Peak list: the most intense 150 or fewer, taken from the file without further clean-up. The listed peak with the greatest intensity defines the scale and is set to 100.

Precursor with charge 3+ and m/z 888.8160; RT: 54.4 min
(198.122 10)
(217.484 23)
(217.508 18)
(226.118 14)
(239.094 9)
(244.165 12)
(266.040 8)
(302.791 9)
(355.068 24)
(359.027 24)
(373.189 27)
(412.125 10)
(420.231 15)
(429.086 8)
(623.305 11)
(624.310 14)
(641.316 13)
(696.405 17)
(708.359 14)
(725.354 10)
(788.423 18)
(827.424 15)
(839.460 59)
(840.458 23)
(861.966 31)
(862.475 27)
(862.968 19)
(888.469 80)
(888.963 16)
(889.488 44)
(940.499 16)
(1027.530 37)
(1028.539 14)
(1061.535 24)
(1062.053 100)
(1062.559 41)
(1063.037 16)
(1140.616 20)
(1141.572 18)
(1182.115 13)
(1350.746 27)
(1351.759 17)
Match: ISTPQTNTVPM[+15.9949]KPLISTPPVSSQPK, probable
Molecular formula: C117H198N30O38S | Share of listed intensity explained: 40% | Bond coverage: 8 of 24 | Organism: Mus musculus | Neutral mass: 2663.426 Da | Order not shown by the fragments: I1-T3, P4-V9, P10-K12, P13-L14, P18-Q23, P24-K25
Peak annotations:
m/z 244.165: y2
m/z 373.189: internal PM[+15.9949]K
m/z 420.231: y8^2
m/z 641.316: internal PQTNTV
m/z 696.405: internal PM[+15.9949]KPLI
m/z 788.423: y22^3
m/z 839.460: y8
m/z 840.458: y8 M+1
m/z 861.966: y16^2
m/z 862.475: y16^2 M+1
m/z 940.499: y9
m/z 1027.530: y10
m/z 1028.539: y10 M+1
m/z 1140.616: y11
m/z 1182.115: y22^2
m/z 1350.746: y13
m/z 1351.759: y13 M+1

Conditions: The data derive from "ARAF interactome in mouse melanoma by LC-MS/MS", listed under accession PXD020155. Species: Mus musculus. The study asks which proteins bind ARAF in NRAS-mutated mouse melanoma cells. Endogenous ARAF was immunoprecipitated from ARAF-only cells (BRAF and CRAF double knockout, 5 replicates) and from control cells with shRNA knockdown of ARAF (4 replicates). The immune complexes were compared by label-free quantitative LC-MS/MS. Recorded for this sample: strain: NRAS-mutated mouse melanoma cells; material: cultured melanoma cells; medium: HAM F-12 with 10% fetal bovine serum; extract: anti-ARAF immunoprecipitation, on-bead tryptic digest. The protease used was trypsin. Recorded with HCD fragmentation (instrument: Q Exactive HF-X).